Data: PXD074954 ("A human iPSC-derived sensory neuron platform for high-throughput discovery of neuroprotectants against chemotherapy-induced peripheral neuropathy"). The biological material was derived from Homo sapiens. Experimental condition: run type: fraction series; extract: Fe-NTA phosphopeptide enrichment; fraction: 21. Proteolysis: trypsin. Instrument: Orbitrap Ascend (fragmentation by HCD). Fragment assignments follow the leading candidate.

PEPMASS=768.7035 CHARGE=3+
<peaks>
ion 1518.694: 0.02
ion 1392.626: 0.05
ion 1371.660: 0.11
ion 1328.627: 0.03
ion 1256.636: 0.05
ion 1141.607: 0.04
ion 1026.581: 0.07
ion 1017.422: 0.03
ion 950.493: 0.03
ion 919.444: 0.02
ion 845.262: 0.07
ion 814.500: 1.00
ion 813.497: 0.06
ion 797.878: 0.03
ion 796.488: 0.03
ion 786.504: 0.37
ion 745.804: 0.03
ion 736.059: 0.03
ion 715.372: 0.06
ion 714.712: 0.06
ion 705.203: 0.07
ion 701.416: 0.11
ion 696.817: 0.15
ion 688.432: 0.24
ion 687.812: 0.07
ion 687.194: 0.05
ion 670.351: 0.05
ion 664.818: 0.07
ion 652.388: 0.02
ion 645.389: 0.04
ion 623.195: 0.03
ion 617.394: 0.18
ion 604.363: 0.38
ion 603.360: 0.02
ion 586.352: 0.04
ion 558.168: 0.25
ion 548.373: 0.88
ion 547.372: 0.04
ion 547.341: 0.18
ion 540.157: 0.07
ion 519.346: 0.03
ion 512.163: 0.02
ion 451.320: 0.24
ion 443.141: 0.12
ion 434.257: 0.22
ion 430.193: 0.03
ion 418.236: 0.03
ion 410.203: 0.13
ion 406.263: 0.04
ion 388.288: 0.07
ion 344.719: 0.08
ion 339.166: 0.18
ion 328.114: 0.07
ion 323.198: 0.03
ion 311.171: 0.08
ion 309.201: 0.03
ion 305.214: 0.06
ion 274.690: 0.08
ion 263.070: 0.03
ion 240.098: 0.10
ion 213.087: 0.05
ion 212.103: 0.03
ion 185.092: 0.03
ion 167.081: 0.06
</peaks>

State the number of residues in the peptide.
The peptide is 15 residues long.

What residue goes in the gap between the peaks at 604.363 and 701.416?
That is a gap of 97.053, so it matches proline (P) (residue mass 97.053).

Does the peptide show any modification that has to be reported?
Yes - a TMTpro tag on the N-terminus, oxidation on M11, phosphorylation on S13 and a TMTpro tag on K15.

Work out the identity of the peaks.
185.092 PD-CO internal; 213.087 PD internal; 263.070 DM[+15.9949] internal; 274.690 y2^2+; 305.214 tag ion; 309.201 y3-H3PO4^2+; 328.114 PDD internal; 344.719 y4-H3PO4^2+; 406.263 a1; 418.236 y5-H3PO4^2+; 434.257 b1; 443.141 PDDD internal; 451.320 y1; 519.346 a2; 547.341 b2; 548.373 y2; 558.168 PDDDD internal; 586.352 b3-H2O; 604.363 b3; 617.394 y3-H3PO4; 688.432 y4-H3PO4; 696.817 y10-H3PO4^2+; 701.416 b4; 705.203 PDDDDM[+15.9949] internal; 715.372 y3; 745.804 y10^2+; 786.504 a5; 796.488 b5-H2O; 814.500 b5; 950.493 y6-H3PO4; 1026.581 b7; 1141.607 b8; 1256.636 b9; 1371.660 b10; 1392.626 y10-H3PO4; 1518.694 b11

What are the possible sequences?
[+304.2071]-ELGPLPDDDDM[+15.9949]AS[+79.9663]PK[+304.2071], probability 0.99

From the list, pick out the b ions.
b1, b2, b3, b4, b5, b7, b8, b9, b10 and b11.